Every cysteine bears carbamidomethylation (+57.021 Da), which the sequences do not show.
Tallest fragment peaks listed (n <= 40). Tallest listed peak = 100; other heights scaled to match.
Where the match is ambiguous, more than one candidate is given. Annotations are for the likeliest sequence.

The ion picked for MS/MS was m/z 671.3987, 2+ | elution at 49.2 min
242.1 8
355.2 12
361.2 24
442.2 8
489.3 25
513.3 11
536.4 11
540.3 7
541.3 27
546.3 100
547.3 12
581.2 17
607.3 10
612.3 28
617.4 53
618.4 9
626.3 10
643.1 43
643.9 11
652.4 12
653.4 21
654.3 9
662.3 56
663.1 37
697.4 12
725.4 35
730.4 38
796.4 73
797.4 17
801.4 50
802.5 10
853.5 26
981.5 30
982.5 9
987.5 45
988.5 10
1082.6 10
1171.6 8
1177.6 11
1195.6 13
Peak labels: [(361.2, "y3"), (489.3, "y4"), (546.3, "y5"), (617.4, "y6"), (730.4, "y7"), (801.4, "y8"), (987.5, "y9"), (1171.6, "y11"), (242.1, "b3"), (355.2, "b4"), (541.3, "b5"), (612.3, "b6"), (725.4, "b7"), (796.4, "b8"), (853.5, "b9"), (981.5, "b10"), (1082.6, "b11"), (1195.6, "b12"), (1177.6, "b12-H2O"), (513.3, "a5"), (697.4, "a7"), (662.3, "prec-H2O(2+)"), (547.3, "y5 iso1"), (618.4, "y6 iso1"), (797.4, "b8 iso1"), (802.5, "y8 iso1"), (982.5, "b10 iso1"), (988.5, "y9 iso1")]
Sequence: AVALWALAGQTLK
Conf.: 0.99
Competing matches: none
Mods: none
Formula: C63H104N16O16
Theoretical neutral mass: 1340.7816 Da
Precursor error: +0.9 ppm
Backbone bonds with an ion: 11 of 12
Cleavage: one end was not made by the enzyme
Order not shown by the fragments: A1-V2

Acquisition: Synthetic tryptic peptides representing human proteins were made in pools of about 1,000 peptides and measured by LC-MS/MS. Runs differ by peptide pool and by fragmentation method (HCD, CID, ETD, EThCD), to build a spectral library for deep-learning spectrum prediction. Conditions of this sample: run type: standard; material: synthetic tryptic peptide pool. The peptide ions were fragmented by CID; the mass spectrometer was Orbitrap Fusion ETD. Fragment tolerance: 0.5 m/z. The peptides are synthetic standards.